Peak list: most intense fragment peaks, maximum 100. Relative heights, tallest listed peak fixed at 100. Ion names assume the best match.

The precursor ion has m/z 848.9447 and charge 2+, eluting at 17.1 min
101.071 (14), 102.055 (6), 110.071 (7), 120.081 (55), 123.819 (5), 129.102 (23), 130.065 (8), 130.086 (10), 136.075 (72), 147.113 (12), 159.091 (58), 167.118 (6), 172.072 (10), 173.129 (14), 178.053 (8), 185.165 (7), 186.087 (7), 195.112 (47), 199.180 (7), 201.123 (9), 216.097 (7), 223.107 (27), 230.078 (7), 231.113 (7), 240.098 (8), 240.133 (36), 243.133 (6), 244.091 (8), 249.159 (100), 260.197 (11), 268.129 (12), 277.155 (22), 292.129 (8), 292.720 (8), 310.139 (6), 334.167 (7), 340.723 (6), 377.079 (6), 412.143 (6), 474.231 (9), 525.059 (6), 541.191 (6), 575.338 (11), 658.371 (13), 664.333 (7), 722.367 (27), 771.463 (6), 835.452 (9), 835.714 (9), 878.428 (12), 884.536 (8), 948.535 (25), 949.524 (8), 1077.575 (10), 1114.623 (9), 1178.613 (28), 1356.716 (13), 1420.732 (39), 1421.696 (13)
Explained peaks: 147.113 (y1 +K); 260.197 (y2 +L); 575.338 (y5 +SDI); 722.367 (y6 +M(+15.99)); 835.452 (y7 +I); 948.535 (y8 +L); 1077.575 (y9 +E); 1178.613 (y10 +T); 1420.732 (y13 +GGQ); 277.155 (b2 +YL); 129.102 (y1-H2O); 130.086 (y1-NH3); 658.371 (y6-CH4SO); 884.536 (y8-CH4SO); 1114.623 (y10-CH4SO); 249.159 (a2); 101.071 (Imm-Q); 102.055 (Imm-E); 136.075 (Imm-Y)
Top candidate: YLGGQTELIM(+15.99)SDILK (confidence 99%)
Formula: C75H125N17O25S; Error: -0.3 ppm; Share of listed intensity explained: 47%; Cleavages seen: 9 of 14; From protein: V-type proton ATPase subunit d (vatD-1, P54641); Species: Dictyostelium discoideum; Neutral mass: 1695.875 Da; Order not shown by the fragments: Y1-L2, G3-Q5, S11-I13

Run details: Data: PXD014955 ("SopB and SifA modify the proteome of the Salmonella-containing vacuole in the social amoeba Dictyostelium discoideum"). Species listed for the study: Dictyostelium discoideum and Salmonella enterica subsp. enterica serovar Typhimurium str. 14028S. Recorded for this sample: fraction: gel slice 1. Cleaved with trypsin. The spectra come from Q Exactive, and fragmentation was by HCD.